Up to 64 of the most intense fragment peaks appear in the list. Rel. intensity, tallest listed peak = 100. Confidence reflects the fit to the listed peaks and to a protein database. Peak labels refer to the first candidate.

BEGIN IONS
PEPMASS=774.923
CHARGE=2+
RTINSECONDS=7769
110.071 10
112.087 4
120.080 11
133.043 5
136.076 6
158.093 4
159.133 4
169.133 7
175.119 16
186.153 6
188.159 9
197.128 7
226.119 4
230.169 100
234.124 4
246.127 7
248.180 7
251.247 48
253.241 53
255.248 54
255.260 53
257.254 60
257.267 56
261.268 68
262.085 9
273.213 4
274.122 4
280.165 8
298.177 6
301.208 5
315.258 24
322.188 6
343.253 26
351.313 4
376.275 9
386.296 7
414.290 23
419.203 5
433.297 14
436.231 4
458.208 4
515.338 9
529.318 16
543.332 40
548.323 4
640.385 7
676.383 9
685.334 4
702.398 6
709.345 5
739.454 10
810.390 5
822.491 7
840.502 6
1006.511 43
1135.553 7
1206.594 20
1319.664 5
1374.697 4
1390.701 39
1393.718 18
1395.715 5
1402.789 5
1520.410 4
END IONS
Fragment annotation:
ion	m/z
y1 +R	175.119
y2 +F	322.188
y3 +N	436.231
y5 +C(cam)L	709.345
y6 +T	810.390
y8 +PV	1006.511
y9 +E	1135.553
y10 +A	1206.594
b1 +(tmt)-L	343.253
b2 +A	414.290
b3 +E	543.332
b4 +P	640.385
b5 +V	739.454
b6 +T	840.502
y1-NH3	158.093
y3-NH3	419.203
b6-H2O	822.491
a1	315.258
a2	386.296
a3	515.338
int(PVT-H2O)	280.165
int(PVT)	298.177
int(PVTC(cam))	458.208
int(PVTC(cam)LN)	685.334
imm. R-NH3	112.087
imm. F	120.080
imm. C(cam)	133.043
cleaved tag	230.169
Possible identities: {"(tmt)-LAEPVTC(cam)LNFR": 0.99}
Chemical formula: C66[13C]4H114N17[15N]O19S
Calculated monoisotopic mass: 1547.8333 Da
Measured neutral mass: 1547.831 Da
Residues whose order the peaks leave open: C7-L8

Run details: Species of origin: Mytilus galloprovincialis. Protein digestion was performed with trypsin. MS instrument: LTQ Orbitrap Elite.